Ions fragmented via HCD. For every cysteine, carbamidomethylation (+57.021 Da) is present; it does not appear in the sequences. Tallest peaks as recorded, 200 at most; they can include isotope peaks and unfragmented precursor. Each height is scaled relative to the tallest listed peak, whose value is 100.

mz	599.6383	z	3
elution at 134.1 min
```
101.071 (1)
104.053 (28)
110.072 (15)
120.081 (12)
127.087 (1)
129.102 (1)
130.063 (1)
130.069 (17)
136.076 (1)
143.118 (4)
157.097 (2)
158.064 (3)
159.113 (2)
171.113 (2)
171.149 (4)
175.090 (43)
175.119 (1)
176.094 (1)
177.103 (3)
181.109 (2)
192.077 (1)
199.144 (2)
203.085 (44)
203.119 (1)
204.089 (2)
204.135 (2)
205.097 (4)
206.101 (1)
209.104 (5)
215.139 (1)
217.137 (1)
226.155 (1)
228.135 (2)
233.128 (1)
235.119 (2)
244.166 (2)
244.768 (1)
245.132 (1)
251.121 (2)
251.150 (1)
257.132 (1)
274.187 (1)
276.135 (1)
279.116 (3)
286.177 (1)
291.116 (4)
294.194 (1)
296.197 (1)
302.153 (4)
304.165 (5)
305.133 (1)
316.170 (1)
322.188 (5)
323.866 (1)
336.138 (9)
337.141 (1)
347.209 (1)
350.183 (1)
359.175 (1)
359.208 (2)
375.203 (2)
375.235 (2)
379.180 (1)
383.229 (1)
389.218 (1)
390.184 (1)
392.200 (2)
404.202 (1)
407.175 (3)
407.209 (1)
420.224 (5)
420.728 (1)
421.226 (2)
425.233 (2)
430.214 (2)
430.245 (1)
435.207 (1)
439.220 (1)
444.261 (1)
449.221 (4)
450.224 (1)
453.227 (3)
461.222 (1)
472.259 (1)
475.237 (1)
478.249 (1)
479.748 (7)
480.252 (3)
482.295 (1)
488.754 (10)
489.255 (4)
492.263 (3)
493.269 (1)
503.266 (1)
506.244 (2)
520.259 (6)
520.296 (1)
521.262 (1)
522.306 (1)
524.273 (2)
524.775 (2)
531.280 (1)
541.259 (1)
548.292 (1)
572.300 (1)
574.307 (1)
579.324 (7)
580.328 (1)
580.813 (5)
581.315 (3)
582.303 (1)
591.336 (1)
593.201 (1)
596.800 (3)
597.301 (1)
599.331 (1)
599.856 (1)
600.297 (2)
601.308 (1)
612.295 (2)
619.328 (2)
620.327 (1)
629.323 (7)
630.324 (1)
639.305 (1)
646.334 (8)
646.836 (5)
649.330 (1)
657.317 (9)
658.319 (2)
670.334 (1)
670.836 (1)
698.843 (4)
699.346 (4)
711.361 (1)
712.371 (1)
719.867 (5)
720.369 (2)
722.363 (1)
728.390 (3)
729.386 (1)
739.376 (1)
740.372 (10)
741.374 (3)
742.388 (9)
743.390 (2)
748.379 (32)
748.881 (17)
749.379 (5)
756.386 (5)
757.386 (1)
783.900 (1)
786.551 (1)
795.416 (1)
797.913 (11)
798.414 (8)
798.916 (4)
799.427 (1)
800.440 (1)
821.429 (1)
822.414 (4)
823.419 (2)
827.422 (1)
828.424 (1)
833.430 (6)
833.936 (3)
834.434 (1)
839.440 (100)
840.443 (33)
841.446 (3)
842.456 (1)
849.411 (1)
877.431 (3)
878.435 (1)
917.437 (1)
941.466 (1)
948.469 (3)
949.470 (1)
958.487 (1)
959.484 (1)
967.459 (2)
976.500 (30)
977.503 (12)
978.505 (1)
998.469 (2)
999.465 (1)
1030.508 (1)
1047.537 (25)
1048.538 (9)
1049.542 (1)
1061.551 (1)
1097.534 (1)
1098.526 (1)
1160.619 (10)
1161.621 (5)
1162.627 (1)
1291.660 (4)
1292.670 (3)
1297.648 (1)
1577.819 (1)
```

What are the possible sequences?
MAVGFMLAHPYGFTRV
Estimated probability: 99%

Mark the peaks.
ion	m/z
Imm-M	104.05
Imm-H	110.07
Imm-F	120.08
internal VG-CO	129.10
Imm-Y	136.08
internal AV-CO	143.12
internal VG	157.10
internal AV	171.11
a2	175.09
a2 iso1	176.09
internal GF-CO	177.10
internal AH-CO	181.11
b2	203.09
b2 iso1	204.09
internal GF	205.10
internal GF iso1	206.10
internal AH	209.10
internal ML-CO	217.14
internal AVG	228.14
internal HP	235.12
internal ML	245.13
internal FM-CO	251.12
y2	274.19
internal FM	279.12
b3	302.15
internal VGF	304.17
internal MLA	316.17
internal LAH	322.19
internal GFM	336.14
internal GFM iso1	337.14
b4	359.18
internal AVGF	375.20
y3	375.24
internal FML	392.20
y7^2+	420.22
y7^2+ iso1	420.73
y7^2+ iso2	421.23
internal VGFM	435.21
internal GFML	449.22
internal GFML iso1	450.22
internal MLAH	453.23
a5	478.25
y8-H2O^2+	479.75
y8-H2O^2+ iso1	480.25
y8^2+	488.75
y8^2+ iso1	489.26
b5	506.24
y4	522.31
y9^2+	524.27
y9^2+ iso1	524.78
y10-NH3^2+	572.30
y5	579.32
y5 iso1	580.33
y10^2+	580.81
y10^2+ iso1	581.32
y11^2+	646.33
y11^2+ iso1	646.84
y12-NH3^2+	711.36
y12^2+	719.87
y12^2+ iso1	720.37
internal PYGFTR	722.36
y13-H2O^2+	739.38
y6	742.39
y6 iso1	743.39
y13^2+	748.38
y13^2+ iso1	748.88
y13^2+ iso2	749.38
y14^2+	797.91
y14^2+ iso1	798.41
y14^2+ iso2	798.92
y7-H2O	821.43
y7-NH3	822.41
y7-NH3 iso1	823.42
y15^2+	833.43
y15^2+ iso1	833.94
y15^2+ iso2	834.43
y7	839.44
y7 iso1	840.44
y7 iso2	841.45
y7 iso3	842.46
y8-H2O	958.49
y8	976.50
y8 iso1	977.50
y8 iso2	978.51
y9-NH3	1030.51
y9	1047.54
y9 iso1	1048.54
y9 iso2	1049.54
y10	1160.62
y10 iso1	1161.62
y10 iso2	1162.63
y11	1291.66
y11 iso1	1292.67